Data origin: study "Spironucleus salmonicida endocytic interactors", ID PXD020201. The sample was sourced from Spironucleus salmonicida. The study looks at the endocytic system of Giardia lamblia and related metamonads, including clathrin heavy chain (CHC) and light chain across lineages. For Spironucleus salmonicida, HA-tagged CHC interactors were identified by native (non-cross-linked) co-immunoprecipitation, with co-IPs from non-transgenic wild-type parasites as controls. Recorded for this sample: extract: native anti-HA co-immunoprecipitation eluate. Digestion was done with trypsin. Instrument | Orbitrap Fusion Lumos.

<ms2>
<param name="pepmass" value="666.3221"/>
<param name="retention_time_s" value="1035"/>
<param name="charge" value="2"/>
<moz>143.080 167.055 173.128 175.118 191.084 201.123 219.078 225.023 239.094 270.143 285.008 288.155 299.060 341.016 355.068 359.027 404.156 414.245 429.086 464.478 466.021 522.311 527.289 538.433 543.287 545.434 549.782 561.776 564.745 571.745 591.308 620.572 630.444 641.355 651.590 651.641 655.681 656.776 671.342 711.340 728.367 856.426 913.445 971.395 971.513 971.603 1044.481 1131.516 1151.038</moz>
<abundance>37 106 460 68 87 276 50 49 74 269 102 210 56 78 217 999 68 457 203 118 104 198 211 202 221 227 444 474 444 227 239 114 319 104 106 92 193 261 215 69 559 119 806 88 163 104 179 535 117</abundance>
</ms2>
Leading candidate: SISMGQGQEPAAR
Confidence: almost certain, 99%
Theoretical neutral mass: 1330.6299 Da; Matched intensity: 41%; Bond coverage: 9 of 12; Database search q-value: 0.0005; Observed mass: 1330.630 Da; Stretches of unproven order: S1-I2, P10-A12
Interpreted peaks: y1 = 175.118 | y4 = 414.245 | y5 = 543.287 | y6 = 671.342 | y7 = 728.367 | y8 = 856.426 | y9 = 913.445 | y10 = 1044.481 | y11 = 1131.516 | b2 = 201.123 | b3 = 288.155 | y7-NH3 = 711.340 | b3-H2O = 270.143 | a2 = 173.128 | internal SMGQ = 404.156